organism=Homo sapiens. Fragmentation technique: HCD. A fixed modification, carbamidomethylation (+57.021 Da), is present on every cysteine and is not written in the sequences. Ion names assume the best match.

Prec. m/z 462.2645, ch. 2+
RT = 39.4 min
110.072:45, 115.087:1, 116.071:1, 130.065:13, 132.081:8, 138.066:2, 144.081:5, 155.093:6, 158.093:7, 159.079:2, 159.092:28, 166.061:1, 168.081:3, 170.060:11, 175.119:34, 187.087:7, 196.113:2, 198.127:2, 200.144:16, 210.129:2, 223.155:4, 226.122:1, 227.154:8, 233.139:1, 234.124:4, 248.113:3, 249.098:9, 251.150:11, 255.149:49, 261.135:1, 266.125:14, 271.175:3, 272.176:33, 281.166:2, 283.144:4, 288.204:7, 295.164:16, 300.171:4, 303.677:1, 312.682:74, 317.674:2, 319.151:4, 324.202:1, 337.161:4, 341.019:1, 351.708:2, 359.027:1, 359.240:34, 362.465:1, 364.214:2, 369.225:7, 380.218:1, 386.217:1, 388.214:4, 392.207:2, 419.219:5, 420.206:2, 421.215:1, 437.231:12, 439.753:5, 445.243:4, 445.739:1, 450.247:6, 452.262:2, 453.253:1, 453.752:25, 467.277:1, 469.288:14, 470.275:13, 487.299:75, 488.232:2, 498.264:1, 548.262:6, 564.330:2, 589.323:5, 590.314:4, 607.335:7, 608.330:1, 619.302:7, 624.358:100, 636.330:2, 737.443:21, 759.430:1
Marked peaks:
| m/z | ion |
|---|---|
| 624.358 | y5 |
| 487.299 | y4 |
| 312.682 | y5²⁺ |
| 110.072 | imm H |
| 359.240 | y3 |
| 175.119 | y1 |
| 272.176 | a2 |
| 159.092 | imm W |
| 453.752 | p-NH3²⁺ |
| 737.443 | y6 |
| 266.125 | int HQ |
| 469.288 | y4-H2O |
| 470.275 | y4-NH3 |
| 437.231 | b3 |
| 251.150 | int LH |
| 158.093 | y1-NH3 |
| 288.204 | y2 |
| 607.335 | y5-NH3 |
| 369.225 | y6²⁺ |
| 619.302 | b5-NH3 |
| 450.247 | int LHQA |
| 548.262 | b4-NH3 |
| 419.219 | b3-H2O |
| 337.161 | int HQA |
| 300.171 | b2 |
| 223.155 | int LH-CO |
| 271.175 | y2-NH3 |
| 636.330 | b5 |
| 608.330 | a5 |
Peptide matches:
#1 WLHQALR (confident)
Error: +0.8 ppm | Protein match: C-terminal-binding protein 1 (CTBP1, Q13363) | Neutral mass: 922.514 Da | Residues whose order the peaks leave open: none